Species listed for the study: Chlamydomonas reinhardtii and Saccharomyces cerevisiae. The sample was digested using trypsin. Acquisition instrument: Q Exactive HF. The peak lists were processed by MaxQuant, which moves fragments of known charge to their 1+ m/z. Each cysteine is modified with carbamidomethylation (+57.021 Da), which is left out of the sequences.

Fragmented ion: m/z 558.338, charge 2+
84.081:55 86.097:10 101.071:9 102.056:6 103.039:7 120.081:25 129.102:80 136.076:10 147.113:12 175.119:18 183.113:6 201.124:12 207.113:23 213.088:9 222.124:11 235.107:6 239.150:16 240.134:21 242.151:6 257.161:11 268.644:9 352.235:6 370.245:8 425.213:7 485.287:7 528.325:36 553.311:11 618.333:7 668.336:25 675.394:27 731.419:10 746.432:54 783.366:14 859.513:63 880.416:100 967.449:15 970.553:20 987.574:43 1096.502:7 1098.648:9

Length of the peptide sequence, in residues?
A total of 9 residues.

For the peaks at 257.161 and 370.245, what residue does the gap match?
It works out to 113.084, which fits leucine or isoleucine (L/I) (residue mass 113.084).

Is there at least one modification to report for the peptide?
Negative.

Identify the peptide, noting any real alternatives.
* KQIAFPQRK | 0.99

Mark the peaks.
84.081 (Imm-K-NH3), 86.097 (Imm-L/I), 101.071 (Imm-Q), 120.081 (Imm-F), 129.102 (y1-H2O), 147.113 (y1), 239.150 (b2-H2O), 240.134 (b2-NH3), 242.151 (internal-QI), 257.161 (b2), 352.235 (b3-H2O), 370.245 (b3), 485.287 (b8++), 528.325 (y4), 675.394 (y5), 746.432 (y6), 859.513 (y7), 970.553 (y8-NH3), 987.574 (y8)

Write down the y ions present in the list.
y1, y4, y5, y6, y7 and y8.

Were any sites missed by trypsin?
Missed after K1 and R8; count 2.

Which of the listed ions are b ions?
b2, b3 and b8.

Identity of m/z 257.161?
The peak at m/z 257.161 is assigned to b2, which represents the first 2 residues (KQ), charge 1+.